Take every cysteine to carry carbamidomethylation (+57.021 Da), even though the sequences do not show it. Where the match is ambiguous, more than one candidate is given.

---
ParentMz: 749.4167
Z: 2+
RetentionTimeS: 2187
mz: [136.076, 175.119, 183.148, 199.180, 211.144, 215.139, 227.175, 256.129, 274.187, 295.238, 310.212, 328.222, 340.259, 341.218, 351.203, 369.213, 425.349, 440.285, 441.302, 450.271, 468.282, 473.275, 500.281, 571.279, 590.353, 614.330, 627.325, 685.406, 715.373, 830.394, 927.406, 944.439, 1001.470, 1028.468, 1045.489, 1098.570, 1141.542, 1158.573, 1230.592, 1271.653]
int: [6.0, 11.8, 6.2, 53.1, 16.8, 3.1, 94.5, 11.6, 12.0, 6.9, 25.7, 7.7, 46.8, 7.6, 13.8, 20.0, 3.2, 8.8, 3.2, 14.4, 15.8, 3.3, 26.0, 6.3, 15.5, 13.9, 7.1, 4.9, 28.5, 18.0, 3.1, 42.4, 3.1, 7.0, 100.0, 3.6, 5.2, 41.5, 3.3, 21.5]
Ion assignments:
175.119 → y(1)
274.187 → y(2)
500.281 → y(4)
614.330 → y(5)
715.373 → y(6)
830.394 → y(7)
944.439 → y(8)
1045.489 → y(9)
1158.573 → y(10)
1271.653 → y(11)
227.175 → b(2)
340.259 → b(3)
927.406 → y(8)-NH3
1028.468 → y(9)-NH3
1141.542 → y(10)-NH3
571.279 → y(10)-NH3²⁺
627.325 → y(11)-H2O²⁺
199.180 → a(2)
215.139 → internal LT
310.212 → internal LLT-H2O
328.222 → internal LLT
Putative IDs:
1. LLLLTNDTNPEVR | 99%
Modified residues: none
Molecular formula: C65H112N18O22
Calculated monoisotopic mass: 1496.8199 Da
Matched intensity: 77%
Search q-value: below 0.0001
Protein match: Maestro heat-like repeat-containing protein family member 1 (NEZAVI_LOCUS267, A0A9P0DVK3)
Residues: 1568-1580
Species: Nezara viridula
Precursor neutral mass: 1496.819 Da
Order not fixed by the main ion series: P10-E11

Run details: The sample originates from Nezara viridula. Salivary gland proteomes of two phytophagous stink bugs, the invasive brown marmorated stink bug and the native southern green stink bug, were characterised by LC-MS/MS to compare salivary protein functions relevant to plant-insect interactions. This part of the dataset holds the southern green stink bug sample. The sample: material: salivary glands; sex and stage: mature female; extract: soluble protein extract, trypsin digest. Enzyme: trypsin. Acquisition was done on Q Exactive Plus.